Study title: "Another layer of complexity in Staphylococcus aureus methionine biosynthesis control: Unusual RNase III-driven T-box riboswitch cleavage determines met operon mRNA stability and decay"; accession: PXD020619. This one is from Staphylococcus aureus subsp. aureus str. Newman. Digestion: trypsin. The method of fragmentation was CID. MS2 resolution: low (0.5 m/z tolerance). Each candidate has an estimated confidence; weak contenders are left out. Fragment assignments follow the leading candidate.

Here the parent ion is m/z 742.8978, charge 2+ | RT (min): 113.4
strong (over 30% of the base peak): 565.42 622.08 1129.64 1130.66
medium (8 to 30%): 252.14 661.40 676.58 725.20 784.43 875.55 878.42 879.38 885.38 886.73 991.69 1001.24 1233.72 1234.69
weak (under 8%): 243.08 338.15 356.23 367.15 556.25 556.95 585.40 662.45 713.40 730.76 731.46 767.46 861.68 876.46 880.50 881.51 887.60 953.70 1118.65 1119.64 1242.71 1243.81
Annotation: b2 243.08, y2 252.14, b3-H2O 338.15, b3 356.23, y3 367.15, y10++ 565.42, y5 585.40, y11++ 622.08, y6 713.40, y7-NH3 767.46, y7 784.43, y8 885.38, b9-H2O 953.70, b10 1118.65, b10 iso1 1119.64, y10 1129.64, y10 iso1 1130.66, b11 1233.72, b11 iso1 1234.69, y11 1242.71, y11 iso1 1243.81
Best hit: EILPFTAQAFDPK(+8.01)
Match confidence: near certain, 99%
Modified residues: a heavy SILAC label on K13
Calculated mass: 1483.7802 Da
Intensity explained: 75%
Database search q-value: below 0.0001